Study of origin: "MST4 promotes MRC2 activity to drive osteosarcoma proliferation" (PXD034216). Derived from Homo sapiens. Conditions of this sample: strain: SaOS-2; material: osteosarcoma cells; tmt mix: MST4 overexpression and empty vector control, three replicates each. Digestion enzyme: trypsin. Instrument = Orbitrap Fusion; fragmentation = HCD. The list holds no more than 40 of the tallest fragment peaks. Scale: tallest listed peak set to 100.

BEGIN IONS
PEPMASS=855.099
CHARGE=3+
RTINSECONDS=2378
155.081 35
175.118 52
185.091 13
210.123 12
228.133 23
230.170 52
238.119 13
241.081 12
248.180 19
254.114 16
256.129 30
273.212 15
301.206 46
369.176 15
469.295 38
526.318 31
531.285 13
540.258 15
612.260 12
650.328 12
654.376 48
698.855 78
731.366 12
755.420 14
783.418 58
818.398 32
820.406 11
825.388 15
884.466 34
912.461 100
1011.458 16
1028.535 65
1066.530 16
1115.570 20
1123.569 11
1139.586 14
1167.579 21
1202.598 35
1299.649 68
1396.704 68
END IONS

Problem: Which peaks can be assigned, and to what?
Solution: [(175.118, "y1 +R"), (531.285, "y4 +QLD"), (731.366, "y6 +AE"), (818.398, "y7 +S"), (1028.535, "y9 +PL"), (1115.570, "y10 +S"), (1202.598, "y11 +S"), (1299.649, "y12 +P"), (650.328, "y12(2+)"), (1396.704, "y13 +P"), (698.855, "y13(2+)"), (301.206, "b1 +[+229.1629]-A"), (469.295, "b3 +PA"), (526.318, "b4 +G"), (654.376, "b5 +Q"), (783.418, "b6 +E"), (912.461, "b7 +E"), (1066.530, "b9 +PG"), (1167.579, "b10 +T"), (273.212, "a1"), (755.420, "a6"), (884.466, "a7"), (1139.586, "a10"), (155.081, "PG internal"), (185.091, "PS internal"), (238.119, "PGT-18 internal"), (256.129, "PGT internal"), (369.176, "PPSS internal"), (612.260, "PAGQEE internal"), (230.170, "intact tag")]

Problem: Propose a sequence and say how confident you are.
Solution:
1) [+229.1629]-APAGQEEPGTPPSSPLSAEQLDR 99%

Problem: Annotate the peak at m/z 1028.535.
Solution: Peak m/z 1028.535 -> y9: the last 9 residues (PLSAEQLDR), charge 1+.

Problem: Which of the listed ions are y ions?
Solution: y1, y4, y6, y7, y9, y10, y11, y12 and y13.

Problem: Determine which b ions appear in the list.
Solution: b1, b3, b4, b5, b6, b7, b9 and b10.